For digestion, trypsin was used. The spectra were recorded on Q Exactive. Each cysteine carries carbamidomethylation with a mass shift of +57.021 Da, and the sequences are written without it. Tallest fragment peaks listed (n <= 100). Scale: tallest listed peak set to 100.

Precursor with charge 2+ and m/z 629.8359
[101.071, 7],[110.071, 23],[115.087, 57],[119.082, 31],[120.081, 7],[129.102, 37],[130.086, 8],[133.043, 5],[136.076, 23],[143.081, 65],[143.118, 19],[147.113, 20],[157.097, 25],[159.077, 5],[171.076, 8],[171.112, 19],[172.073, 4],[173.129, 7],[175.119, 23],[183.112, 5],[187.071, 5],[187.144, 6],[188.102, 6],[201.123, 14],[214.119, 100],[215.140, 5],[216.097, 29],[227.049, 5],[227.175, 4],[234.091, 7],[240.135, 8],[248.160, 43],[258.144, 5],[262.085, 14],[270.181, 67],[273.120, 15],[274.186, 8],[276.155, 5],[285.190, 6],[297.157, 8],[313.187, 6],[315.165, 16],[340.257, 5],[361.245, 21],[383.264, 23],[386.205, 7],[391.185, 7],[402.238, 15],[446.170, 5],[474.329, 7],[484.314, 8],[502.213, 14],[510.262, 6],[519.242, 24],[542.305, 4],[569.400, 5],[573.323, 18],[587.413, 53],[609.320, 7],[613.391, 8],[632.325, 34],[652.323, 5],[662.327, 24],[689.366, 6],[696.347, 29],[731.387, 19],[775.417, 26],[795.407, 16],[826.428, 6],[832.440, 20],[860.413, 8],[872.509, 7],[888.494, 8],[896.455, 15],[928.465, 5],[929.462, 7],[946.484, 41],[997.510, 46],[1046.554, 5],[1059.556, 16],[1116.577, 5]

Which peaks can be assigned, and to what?
147.11 y1 +K; 276.16 y2 +E; 391.19 y3 +D; 519.24 y4 +Q; 632.33 y5 +I; 731.39 y6 +V; 832.44 y7 +T; 946.48 y8 +N; 143.08 b1 +(+43.01)-V; 214.12 b2 +A; 313.19 b3 +V; 129.10 y1-H2O; 130.09 y1-NH3; 258.14 y2-H2O; 502.21 y4-NH3; 928.47 y8-H2O; 929.46 y8-NH3; 510.26 b5-H2O; 115.09 a1; 285.19 a3; 297.16 VNT-H2O internal; 315.17 VNT internal; 386.21 AVNT internal; 101.07 immonium Q

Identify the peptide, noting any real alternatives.
(+43.01)-VAVNTVIQDEK (fairly confident)

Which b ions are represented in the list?
b1, b2 and b3.

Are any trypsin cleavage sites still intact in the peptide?
None present.

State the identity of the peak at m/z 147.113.
m/z 147.113 is labelled y1, which refers to the last residue (K), charge 1+.